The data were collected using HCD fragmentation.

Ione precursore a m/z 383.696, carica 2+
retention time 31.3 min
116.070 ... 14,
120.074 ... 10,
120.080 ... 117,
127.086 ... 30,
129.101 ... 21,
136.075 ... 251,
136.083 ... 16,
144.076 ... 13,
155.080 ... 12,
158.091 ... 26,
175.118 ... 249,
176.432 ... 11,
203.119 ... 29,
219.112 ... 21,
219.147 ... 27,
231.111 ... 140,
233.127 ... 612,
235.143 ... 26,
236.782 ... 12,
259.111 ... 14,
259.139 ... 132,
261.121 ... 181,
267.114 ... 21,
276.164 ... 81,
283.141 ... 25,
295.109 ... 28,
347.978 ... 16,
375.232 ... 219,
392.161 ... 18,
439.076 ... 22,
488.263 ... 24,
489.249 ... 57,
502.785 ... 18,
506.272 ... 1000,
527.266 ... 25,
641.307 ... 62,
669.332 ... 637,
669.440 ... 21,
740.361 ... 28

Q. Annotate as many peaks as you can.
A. 506.27 = y4; 669.33 = y5; 233.13 = a2; 136.08 = imm. Y; 175.12 = y1; 375.23 = y3; 261.12 = b2; 259.14 = y2-NH3; 276.16 = y2; 489.25 = y4-NH3; 295.11 = int. YM; 158.09 = y1-NH3; 488.26 = y4-H2O; 267.11 = int. YM-CO; 392.16 = b3

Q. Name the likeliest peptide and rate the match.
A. PYMVTR (99%)

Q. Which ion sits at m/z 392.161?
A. The m/z 392.161 peak is b3, meaning the first 3 residues (PYM), charge 1+.